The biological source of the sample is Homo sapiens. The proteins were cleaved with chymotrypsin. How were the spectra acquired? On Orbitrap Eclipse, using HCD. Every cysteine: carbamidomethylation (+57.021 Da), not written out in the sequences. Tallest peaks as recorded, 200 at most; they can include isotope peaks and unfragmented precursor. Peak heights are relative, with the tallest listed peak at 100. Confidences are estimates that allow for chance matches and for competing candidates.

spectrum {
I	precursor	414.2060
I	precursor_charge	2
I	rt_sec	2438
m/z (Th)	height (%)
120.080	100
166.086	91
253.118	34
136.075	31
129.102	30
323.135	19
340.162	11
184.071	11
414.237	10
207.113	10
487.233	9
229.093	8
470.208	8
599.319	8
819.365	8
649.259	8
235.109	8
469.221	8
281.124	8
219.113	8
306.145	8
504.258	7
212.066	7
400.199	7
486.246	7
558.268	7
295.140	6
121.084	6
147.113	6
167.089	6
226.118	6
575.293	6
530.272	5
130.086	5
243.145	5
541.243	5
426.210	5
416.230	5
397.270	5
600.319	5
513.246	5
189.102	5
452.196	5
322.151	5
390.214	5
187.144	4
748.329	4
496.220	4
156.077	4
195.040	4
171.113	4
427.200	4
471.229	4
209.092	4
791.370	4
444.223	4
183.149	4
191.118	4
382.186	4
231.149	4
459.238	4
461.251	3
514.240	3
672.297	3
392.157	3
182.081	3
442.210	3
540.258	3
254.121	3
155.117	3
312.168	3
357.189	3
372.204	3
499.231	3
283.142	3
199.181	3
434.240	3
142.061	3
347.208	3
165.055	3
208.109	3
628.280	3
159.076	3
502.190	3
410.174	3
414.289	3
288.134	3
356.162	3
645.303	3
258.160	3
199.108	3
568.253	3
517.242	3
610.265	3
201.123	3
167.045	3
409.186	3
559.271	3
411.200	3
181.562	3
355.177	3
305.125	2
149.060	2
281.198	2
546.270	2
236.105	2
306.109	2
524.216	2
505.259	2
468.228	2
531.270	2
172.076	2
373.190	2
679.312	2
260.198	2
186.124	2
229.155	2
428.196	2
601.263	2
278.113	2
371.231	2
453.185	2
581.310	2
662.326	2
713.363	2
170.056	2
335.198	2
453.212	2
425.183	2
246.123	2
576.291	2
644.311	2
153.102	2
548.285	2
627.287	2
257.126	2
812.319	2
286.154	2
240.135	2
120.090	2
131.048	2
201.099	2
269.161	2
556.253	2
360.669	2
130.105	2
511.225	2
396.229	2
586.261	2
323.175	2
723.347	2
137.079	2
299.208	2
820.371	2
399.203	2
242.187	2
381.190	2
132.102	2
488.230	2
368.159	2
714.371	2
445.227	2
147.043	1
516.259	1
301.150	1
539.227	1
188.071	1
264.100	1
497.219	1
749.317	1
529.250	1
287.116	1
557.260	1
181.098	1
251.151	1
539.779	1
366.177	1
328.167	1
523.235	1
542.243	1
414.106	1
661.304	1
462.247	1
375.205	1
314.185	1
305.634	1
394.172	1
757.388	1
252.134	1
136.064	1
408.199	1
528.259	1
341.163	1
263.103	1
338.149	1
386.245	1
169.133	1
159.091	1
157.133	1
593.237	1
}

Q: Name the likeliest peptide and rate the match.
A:
  NNKFASF, probability 0.99

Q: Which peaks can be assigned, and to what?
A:
mz,ion
120.08,immonium F
121.08,immonium F 13C
159.08,internal AS
166.09,y1
167.09,y1 13C
191.12,internal FA-CO
201.10,a2
212.07,b2-NH3
219.11,internal FA
229.09,b2
235.11,y2-H2O
243.15,internal NK
253.12,y2
254.12,y2 13C
306.15,y3-H2O
340.16,b3-NH3
341.16,b3-NH3 13C
347.21,internal KFA
357.19,b3
390.21,internal NKF
434.24,internal KFAS
453.21,y4-H2O
461.25,internal NKFA
471.23,y4
486.25,b4-H2O
487.23,b4-NH3
504.26,b4
505.26,b4 13C
558.27,b5-NH3
559.27,b5-NH3 13C
575.29,b5
581.31,y5-H2O
599.32,y5
600.32,y5 13C
644.31,b6-H2O
645.30,b6-NH3
662.33,b6
713.36,y6
714.37,y6 13C

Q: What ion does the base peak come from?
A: You are looking at immonium F at m/z 120.080, which corresponds to the immonium ion of phenylalanine.